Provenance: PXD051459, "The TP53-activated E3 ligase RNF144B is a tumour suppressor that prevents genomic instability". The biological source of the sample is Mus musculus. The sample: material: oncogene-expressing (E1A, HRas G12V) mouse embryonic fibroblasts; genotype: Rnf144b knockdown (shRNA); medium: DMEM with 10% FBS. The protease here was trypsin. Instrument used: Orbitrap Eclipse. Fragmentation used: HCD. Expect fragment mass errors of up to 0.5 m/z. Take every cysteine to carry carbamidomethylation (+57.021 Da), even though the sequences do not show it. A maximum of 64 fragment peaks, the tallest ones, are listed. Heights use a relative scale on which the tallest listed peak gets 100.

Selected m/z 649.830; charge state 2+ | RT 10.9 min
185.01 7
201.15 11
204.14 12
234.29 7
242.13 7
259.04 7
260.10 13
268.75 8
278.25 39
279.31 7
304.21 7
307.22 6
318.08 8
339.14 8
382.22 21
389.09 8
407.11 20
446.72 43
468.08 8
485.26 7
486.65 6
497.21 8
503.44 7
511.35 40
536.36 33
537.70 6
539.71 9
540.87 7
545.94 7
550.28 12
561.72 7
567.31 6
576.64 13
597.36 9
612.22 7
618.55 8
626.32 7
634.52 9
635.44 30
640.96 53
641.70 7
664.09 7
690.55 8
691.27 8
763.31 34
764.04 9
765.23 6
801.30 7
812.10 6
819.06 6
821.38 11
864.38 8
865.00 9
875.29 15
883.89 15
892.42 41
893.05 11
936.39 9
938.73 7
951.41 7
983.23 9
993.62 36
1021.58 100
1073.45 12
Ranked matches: {"RIHEVQEEMK": "99%"}
Mods: none; Formula: C54H91N17O18S; Measured neutral mass: 1297.645 Da; Order taken from the database: R1-H3, Q6-E8, M9-K10
What each peak is:
185.01 7 ?
201.15 11 ?
204.14 12 ?
234.29 7 ?
242.13 7 a(2)
259.04 7 ?
260.10 13 y(2)-H2O
268.75 8 ?
278.25 39 y(2)
279.31 7 ?
304.21 7 ?
307.22 6 ?
318.08 8 ?
339.14 8 ?
382.22 21 y(6)++ or b(6)++
389.09 8 ?
407.11 20 y(3) or b(3)
446.72 43 y(7)++ or b(7)++
468.08 8 ?
485.26 7 ?
486.65 6 ?
497.21 8 ?
503.44 7 ?
511.35 40 b(8)++
536.36 33 b(4) or y(4)
537.70 6 ?
539.71 9 ?
540.87 7 ?
545.94 7 ?
550.28 12 ?
561.72 7 ?
567.31 6 ?
576.64 13 ?
597.36 9 ?
612.22 7 ?
618.55 8 ?
626.32 7 ?
634.52 9 ?
635.44 30 b(5)
640.96 53 precursor-H2O++
641.70 7 ?
664.09 7 ?
690.55 8 ?
691.27 8 ?
763.31 34 y(6)
764.04 9 ?
765.23 6 ?
801.30 7 ?
812.10 6 ?
819.06 6 ?
821.38 11 ?
864.38 8 ?
865.00 9 ?
875.29 15 y(7)-NH3 or b(7)-NH3
883.89 15 ?
892.42 41 y(7)
893.05 11 ?
936.39 9 ?
938.73 7 ?
951.41 7 ?
983.23 9 ?
993.62 36 ?
1021.58 100 b(8)
1073.45 12 ?